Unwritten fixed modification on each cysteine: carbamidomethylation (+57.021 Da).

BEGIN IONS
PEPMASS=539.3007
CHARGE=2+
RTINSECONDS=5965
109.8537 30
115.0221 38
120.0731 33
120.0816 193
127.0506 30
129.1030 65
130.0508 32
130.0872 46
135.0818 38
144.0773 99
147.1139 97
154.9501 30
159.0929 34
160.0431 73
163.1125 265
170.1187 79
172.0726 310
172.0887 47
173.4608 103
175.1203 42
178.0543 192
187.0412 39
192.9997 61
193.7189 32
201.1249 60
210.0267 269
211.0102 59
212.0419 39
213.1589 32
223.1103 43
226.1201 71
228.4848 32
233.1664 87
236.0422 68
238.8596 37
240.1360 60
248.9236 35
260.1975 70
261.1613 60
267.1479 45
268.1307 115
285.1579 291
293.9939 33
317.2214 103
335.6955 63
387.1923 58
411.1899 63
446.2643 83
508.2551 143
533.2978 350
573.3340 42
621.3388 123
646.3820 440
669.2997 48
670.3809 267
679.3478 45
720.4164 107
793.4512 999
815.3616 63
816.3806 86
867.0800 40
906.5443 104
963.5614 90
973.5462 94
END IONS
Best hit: NGLFLSEGLK
Match confidence: 0.99
Not ruled out: none
Molecular formula: C49H80N12O15
Monoisotopic mass: 1076.5866 Da
Precursor mass error: +0.2 ppm
Intensity explained: 54%
Backbone bonds with an ion: 9 of 9
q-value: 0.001
Protein: Alpha-1-antitrypsin (SERPINA1, P01009)
Organism: Homo sapiens
Neutral mass: 1076.587 Da
Cleavage: one end was not made by the enzyme
Labelled peaks:
147.1139 y1
260.1975 y2
317.2214 y3
446.2643 y4
533.2978 y5
646.3820 y6
793.4512 y7
906.5443 y8
963.5614 y9
172.0726 b2
285.1579 b3
129.1030 y1-H2O
130.0872 y1-NH3
268.1307 b3-NH3
144.0773 a2
201.1249 int. LS
233.1664 int. LF-CO
261.1613 int. LF
387.1923 int. LSEG
120.0816 immonium F

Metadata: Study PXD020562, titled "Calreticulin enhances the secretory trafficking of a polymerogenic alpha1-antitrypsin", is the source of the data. Sample organism: Homo sapiens. Sample details: strain: Huh7.5; material: hepatoma cells; treatment: transfected with eYFP-ATZ; extract: GFP-Trap pull-down of eYFP-ATZ. For digestion, trypsin was used. Fragmentation used: HCD.